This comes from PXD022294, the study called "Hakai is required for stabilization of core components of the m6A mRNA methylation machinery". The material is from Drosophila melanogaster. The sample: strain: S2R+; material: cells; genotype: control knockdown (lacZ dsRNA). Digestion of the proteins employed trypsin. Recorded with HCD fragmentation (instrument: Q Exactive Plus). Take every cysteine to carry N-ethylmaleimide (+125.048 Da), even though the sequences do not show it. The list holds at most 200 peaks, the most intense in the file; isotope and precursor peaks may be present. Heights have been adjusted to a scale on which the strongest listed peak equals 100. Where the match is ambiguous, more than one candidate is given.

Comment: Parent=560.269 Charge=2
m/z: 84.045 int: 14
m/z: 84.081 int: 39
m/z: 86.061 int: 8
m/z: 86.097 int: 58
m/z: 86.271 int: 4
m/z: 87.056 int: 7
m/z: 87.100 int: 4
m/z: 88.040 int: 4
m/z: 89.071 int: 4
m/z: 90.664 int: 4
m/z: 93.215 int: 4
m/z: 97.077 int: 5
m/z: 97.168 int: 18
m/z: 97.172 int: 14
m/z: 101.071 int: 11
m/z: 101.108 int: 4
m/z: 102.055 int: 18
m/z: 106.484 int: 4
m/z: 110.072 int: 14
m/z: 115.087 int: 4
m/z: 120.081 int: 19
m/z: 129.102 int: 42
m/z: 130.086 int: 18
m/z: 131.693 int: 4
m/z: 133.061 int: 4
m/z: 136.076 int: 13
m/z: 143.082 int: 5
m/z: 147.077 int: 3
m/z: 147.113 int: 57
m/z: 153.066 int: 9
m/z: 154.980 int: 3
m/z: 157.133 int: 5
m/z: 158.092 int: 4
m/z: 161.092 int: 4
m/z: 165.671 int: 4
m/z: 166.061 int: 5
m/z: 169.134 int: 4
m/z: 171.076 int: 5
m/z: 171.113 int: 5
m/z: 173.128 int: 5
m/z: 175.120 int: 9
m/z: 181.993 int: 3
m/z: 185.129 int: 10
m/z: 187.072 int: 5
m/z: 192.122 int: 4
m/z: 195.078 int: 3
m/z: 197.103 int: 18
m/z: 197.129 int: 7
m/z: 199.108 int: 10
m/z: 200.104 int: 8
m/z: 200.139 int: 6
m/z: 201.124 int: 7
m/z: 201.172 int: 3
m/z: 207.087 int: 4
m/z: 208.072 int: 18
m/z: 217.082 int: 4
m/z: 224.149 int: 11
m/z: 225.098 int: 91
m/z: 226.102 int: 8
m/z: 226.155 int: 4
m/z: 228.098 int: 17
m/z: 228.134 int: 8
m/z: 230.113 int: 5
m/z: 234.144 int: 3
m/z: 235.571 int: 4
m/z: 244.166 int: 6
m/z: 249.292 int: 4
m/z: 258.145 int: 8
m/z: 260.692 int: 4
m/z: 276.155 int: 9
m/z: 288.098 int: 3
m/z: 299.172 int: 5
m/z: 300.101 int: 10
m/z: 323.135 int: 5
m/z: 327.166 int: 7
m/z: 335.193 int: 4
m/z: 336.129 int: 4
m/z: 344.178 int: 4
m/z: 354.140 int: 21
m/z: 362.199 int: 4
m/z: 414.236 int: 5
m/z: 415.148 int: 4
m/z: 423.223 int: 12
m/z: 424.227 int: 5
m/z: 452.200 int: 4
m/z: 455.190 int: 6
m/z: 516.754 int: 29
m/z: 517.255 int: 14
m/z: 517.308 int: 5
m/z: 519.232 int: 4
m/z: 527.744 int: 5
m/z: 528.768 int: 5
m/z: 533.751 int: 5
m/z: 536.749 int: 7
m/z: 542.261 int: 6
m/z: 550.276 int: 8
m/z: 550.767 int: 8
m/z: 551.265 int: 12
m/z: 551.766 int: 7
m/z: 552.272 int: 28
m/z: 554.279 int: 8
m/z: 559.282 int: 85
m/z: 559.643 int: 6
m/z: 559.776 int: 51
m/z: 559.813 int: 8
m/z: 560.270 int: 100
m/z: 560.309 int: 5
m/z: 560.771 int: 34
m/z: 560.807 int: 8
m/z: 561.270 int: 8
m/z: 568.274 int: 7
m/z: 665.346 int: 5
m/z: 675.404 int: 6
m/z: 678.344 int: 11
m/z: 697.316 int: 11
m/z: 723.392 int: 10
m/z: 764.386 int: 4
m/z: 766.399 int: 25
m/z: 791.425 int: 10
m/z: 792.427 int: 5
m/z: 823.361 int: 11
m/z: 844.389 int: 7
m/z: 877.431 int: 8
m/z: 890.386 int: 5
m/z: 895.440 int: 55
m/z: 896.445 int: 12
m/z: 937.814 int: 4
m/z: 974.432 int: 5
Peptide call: SHETIEFEK (confidence 99%)
Mods: none
Formula: C49H74N12O18
Share of listed intensity explained: 56%
Bonds covered: 8 of 8
Precursor neutral mass: 1118.523 Da
Peak annotations: 84.045 = immonium E-18, 84.081 = immonium K-17, 86.097 = immonium L/I, 87.100 = immonium L/I iso1, 101.108 = immonium K, 102.055 = immonium E, 110.072 = immonium H, 120.081 = immonium F, 129.102 = y1-18, 130.086 = y1-17, 147.113 = y1, 197.103 = a2, 207.087 = b2-18, 225.098 = b2, 226.102 = b2 iso1, 228.098 = b4^2, 258.145 = y2-18, 276.155 = y2, 336.129 = b3-18, 354.140 = b3, 423.223 = y3, 424.227 = y3 iso1, 455.190 = b4, 516.754 = y8^2, 517.255 = y8^2 iso1, 551.265 = p-18^2, 551.766 = p-18^2 iso1, 552.272 = y4, 560.270 = p^2, 560.771 = p^2 iso1, 561.270 = p^2 iso2, 568.274 = b5, 665.346 = y5, 697.316 = b6, 766.399 = y6, 844.389 = b7, 877.431 = y7-18, 895.440 = y7, 896.445 = y7 iso1